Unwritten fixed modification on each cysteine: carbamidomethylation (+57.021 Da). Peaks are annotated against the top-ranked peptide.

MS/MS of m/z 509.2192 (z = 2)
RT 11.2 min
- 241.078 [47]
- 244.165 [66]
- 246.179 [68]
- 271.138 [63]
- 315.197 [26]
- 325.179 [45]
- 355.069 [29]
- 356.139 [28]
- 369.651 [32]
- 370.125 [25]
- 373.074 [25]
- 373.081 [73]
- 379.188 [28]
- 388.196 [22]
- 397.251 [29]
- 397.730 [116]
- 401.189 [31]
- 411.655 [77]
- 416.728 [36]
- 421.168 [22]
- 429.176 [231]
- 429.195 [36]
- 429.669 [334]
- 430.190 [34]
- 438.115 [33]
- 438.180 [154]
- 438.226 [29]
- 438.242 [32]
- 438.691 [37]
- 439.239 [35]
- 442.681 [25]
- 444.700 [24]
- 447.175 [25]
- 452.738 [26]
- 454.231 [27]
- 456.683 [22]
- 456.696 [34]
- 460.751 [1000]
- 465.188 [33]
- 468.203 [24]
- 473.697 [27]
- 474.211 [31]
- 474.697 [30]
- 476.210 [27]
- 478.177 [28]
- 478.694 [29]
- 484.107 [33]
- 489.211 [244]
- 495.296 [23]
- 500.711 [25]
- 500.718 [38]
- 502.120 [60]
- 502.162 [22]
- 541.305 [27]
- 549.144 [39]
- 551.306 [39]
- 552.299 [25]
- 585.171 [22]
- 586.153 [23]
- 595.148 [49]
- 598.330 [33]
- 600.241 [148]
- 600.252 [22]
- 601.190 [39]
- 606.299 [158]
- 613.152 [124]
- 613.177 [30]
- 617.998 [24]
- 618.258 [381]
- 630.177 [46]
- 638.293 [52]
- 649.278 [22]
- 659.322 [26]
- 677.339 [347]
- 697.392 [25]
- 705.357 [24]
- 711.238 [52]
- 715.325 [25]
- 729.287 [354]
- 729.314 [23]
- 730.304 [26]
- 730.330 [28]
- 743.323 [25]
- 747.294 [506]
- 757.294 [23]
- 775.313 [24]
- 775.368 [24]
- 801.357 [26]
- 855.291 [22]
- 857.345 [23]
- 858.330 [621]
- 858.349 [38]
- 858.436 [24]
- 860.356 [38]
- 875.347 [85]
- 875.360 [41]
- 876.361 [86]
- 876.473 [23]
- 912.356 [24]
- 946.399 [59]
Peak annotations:
246.179  y2
489.211  y3
618.258  y4
747.294  y5
875.360  y6
438.180  y6 2+
946.399  y7
473.697  y7 2+
271.138  b3
600.241  y4-H2O
729.287  y5-H2O
857.345  y6-H2O
858.330  y6-NH3
429.176  y6-H2O 2+
429.669  y6-NH3 2+
465.188  y7-NH3 2+
500.711  p-NH3 2+
355.069  int(EY[Phospho]-H2O)
373.081  int(EY[Phospho])
484.107  int(EEY[Phospho]-H2O)
502.120  int(EEY[Phospho])
601.190  int(EEY[Phospho]V)
630.177  int(QEEY[Phospho])
Possible identities:
* AAQEEY[Phospho]VK - 99%
Mods: phosphorylation on Y6; Formula: C41H65N10O18P; Mass error: +2.2 ppm; Cleavages seen: 6 of 7; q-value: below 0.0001; Source protein: Fructose-bisphosphate aldolase A (ALDOA, P04075); Taxon: Homo sapiens; Neutral mass: 1016.424 Da; Residues whose order the peaks leave open: V7-K8

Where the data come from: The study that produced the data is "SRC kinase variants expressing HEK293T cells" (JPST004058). Taxonomy: Homo sapiens. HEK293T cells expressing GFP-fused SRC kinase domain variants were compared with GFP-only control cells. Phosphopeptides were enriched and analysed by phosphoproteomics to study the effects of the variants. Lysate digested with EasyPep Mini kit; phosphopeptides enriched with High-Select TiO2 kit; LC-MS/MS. Sample details: strain: HEK293T; material: cell lysate; extract: TiO2 phosphopeptide enrichment. Proteolysis was carried out with trypsin.